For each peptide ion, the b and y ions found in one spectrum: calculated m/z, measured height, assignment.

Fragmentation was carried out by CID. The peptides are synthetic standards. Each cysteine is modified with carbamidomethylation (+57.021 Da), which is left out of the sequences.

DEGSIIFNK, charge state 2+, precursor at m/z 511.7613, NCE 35
147.113 : 1 [y(1)]
245.077 : 40 [b(2)]
261.156 : 12 [y(2)]
302.098 : 9 [b(3)]
361.216 : 2 [y(6)++]
389.130 : 19 [b(4)]
389.727 : 5 [y(7)++]
408.224 : 36 [y(3)]
454.248 : 4 [y(8)++]
502.214 : 96 [b(5)]
521.308 : 41 [y(4)]
615.298 : 21 [b(6)]
634.392 : 30 [y(5)]
721.424 : 10 [y(6)]
762.367 : 9 [b(7)]
778.446 : 100 [y(7)]
876.410 : 4 [b(8)]

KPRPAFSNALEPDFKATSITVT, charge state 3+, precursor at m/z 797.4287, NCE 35
320.182 : 3 [y(3)]
484.277 : 3 [y(9)++]
485.267 : 16 [b(9)++]
520.298 : 7 [y(5)]
541.790 : 51 [y(10)++]
550.346 : 4 [b(5)]
590.316 : 13 [y(11)++]
606.330 : 100 [b(11)++]
621.345 : 1 [y(6)]
654.857 : 7 [b(12)++]
692.383 : 4 [y(7)]
697.414 : 4 [b(6)]
711.380 : 3 [y(13)++]
712.370 : 9 [b(13)++]
746.898 : 37 [y(14)++]
785.904 : 15 [b(14)++]
820.477 : 3 [y(8)]
847.436 : 1 [y(16)++]
849.952 : 9 [b(15)++]
885.470 : 10 [b(16)++]
898.489 : 1 [b(8)]
935.994 : 25 [b(17)++]
967.546 : 6 [y(9)]
969.526 : 6 [b(9)]
979.510 : 10 [b(18)++]
1005.015 : 1 [y(19)++]
1036.052 : 76 [b(19)++]
1082.573 : 10 [y(10)]
1083.066 : 10 [y(20)++]
1086.576 : 76 [b(20)++]
1131.592 : 3 [y(21)++]
1136.110 : 16 [b(21)++]
1179.626 : 37 [y(11)]
1211.653 : 16 [b(11)]
1308.668 : 4 [y(12)]

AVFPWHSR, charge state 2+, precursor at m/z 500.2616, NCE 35
171.113 : 5 [b(2)]
175.119 : 4 [y(1)]
262.151 : 3 [y(2)]
293.148 : 3 [y(4)++]
318.181 : 7 [b(3)]
341.675 : 28 [y(5)++]
399.210 : 6 [y(3)]
415.234 : 100 [b(4)]
464.743 : 3 [y(7)++]
585.289 : 5 [y(4)]
682.342 : 61 [y(5)]
738.372 : 3 [b(6)]
825.404 : 2 [b(7)]
829.410 : 13 [y(6)]

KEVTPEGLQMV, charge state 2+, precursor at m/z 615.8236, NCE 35
249.127 : 19 [y(2)]
258.145 : 3 [b(2)]
342.682 : 1 [b(6)++]
357.213 : 23 [b(3)]
371.193 : 19 [b(7)++]
377.185 : 10 [y(3)]
427.735 : 8 [b(8)++]
458.261 : 82 [b(4)]
490.269 : 4 [y(4)]
491.764 : 21 [b(9)++]
547.291 : 12 [y(5)]
555.314 : 2 [b(5)]
557.284 : 100 [b(10)++]
676.333 : 2 [y(6)]
684.356 : 12 [b(6)]
741.378 : 3 [b(7)]
773.386 : 67 [y(7)]
854.462 : 25 [b(8)]
874.434 : 29 [y(8)]
973.502 : 2 [y(9)]
982.520 : 53 [b(9)]
1113.561 : 5 [b(10)]

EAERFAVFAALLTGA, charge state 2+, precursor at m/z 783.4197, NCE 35
248.124 : 5 [y(3)]
361.208 : 11 [y(4)]
474.292 : 11 [y(5)]
475.740 : 3 [b(8)++]
486.231 : 2 [b(4)]
511.259 : 5 [b(9)++]
545.329 : 13 [y(6)]
546.777 : 24 [b(10)++]
603.319 : 61 [b(11)++]
616.366 : 18 [y(7)]
618.859 : 6 [y(12)++]
633.299 : 5 [b(5)]
659.861 : 69 [b(12)++]
683.380 : 6 [y(13)++]
704.336 : 12 [b(6)]
710.385 : 100 [b(13)++]
718.898 : 4 [y(14)++]
738.896 : 44 [b(14)++]
763.435 : 27 [y(8)]
803.405 : 29 [b(7)]
862.503 : 6 [y(9)]
933.540 : 3 [y(10)]
950.473 : 22 [b(8)]
1021.510 : 26 [b(9)]
1092.547 : 26 [b(10)]
1205.631 : 31 [b(11)]
1318.715 : 19 [b(12)]

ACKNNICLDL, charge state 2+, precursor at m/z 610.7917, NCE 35
232.075 : 4 [b(2)]
247.129 : 7 [y(2)]
294.632 : 4 [b(5)++]
360.170 : 12 [b(3)]
474.213 : 5 [b(4)]
487.731 : 18 [b(8)++]
495.258 : 7 [y(8)++]
520.244 : 66 [y(4)]
545.244 : 100 [b(9)++]
575.273 : 8 [y(9)++]
588.256 : 54 [b(5)]
633.328 : 8 [y(5)]
701.340 : 62 [b(6)]
861.371 : 12 [b(7)]
974.455 : 21 [b(8)]
989.508 : 22 [y(8)]
1089.482 : 4 [b(9)]

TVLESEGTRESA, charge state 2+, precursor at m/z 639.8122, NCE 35
201.123 : 11 [b(2)]
306.130 : 3 [y(3)]
314.207 : 5 [b(3)]
443.250 : 14 [b(4)]
462.231 : 13 [y(4)]
487.251 : 6 [b(9)++]
530.282 : 14 [b(5)]
539.754 : 49 [y(10)++]
551.772 : 30 [b(10)++]
563.278 : 8 [y(5)]
589.288 : 3 [y(11)++]
595.288 : 100 [b(11)++]
620.300 : 32 [y(6)]
659.325 : 8 [b(6)]
716.346 : 2 [b(7)]
749.342 : 9 [y(7)]
817.394 : 5 [b(8)]
836.374 : 28 [y(8)]
965.417 : 12 [y(9)]
973.495 : 21 [b(9)]
1078.501 : 25 [y(10)]
1102.537 : 28 [b(10)]

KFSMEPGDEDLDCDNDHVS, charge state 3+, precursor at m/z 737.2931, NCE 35
276.171 : 2 [b(2)]
342.177 : 3 [y(3)]
343.641 : 2 [y(6)++]
363.203 : 3 [b(3)]
423.656 : 23 [y(7)++]
446.697 : 3 [b(8)++]
457.204 : 5 [y(4)]
481.169 : 24 [y(8)++]
494.243 : 13 [b(4)]
511.218 : 4 [b(9)++]
537.711 : 11 [y(9)++]
568.732 : 26 [b(10)++]
571.247 : 19 [y(5)]
595.225 : 5 [y(10)++]
623.286 : 94 [b(5)]
625.274 : 57 [b(11)++]
659.746 : 13 [y(11)++]
682.787 : 38 [b(12)++]
686.274 : 37 [y(6)]
717.260 : 12 [y(12)++]
720.339 : 28 [b(6)]
745.770 : 2 [y(13)++]
762.803 : 22 [b(13)++]
777.360 : 4 [b(7)]
794.297 : 100 [y(14)++]
820.316 : 16 [b(14)++]
846.305 : 52 [y(7)]
858.818 : 9 [y(15)++]
877.338 : 9 [b(15)++]
892.387 : 12 [b(8)]
924.338 : 6 [y(16)++]
934.851 : 4 [b(16)++]
961.332 : 71 [y(8)]
967.854 : 5 [y(17)++]
1003.381 : 26 [b(17)++]
1021.430 : 14 [b(9)]
1041.389 : 18 [y(18)++]
1052.915 : 60 [b(18)++]
1074.416 : 13 [y(9)]
1136.456 : 23 [b(10)]
1189.443 : 3 [y(10)]
1249.541 : 14 [b(11)]
1364.568 : 5 [b(12)]

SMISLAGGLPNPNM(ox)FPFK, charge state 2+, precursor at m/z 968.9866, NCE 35
391.234 : 6 [y(3)]
538.302 : 4 [y(4)]
603.317 : 2 [b(6)]
660.339 : 1 [b(7)]
717.360 : 6 [b(8)]
803.408 : 5 [y(15)++]
830.444 : 24 [b(9)]
859.950 : 2 [y(16)++]
896.433 : 12 [y(7)]
927.497 : 1 [b(10)]
1010.476 : 2 [y(8)]
1041.540 : 4 [b(11)]
1107.529 : 100 [y(9)]
1220.613 : 6 [y(10)]
1277.635 : 7 [y(11)]
1334.656 : 15 [y(12)]
1399.671 : 5 [b(14)]
1405.693 : 7 [y(13)]
1546.739 : 7 [b(15)]

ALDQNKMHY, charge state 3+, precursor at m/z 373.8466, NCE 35
185.128 : 7 [b(2)]
410.692 : 3 [y(6)++]
468.206 : 100 [y(7)++]
524.748 : 12 [y(8)++]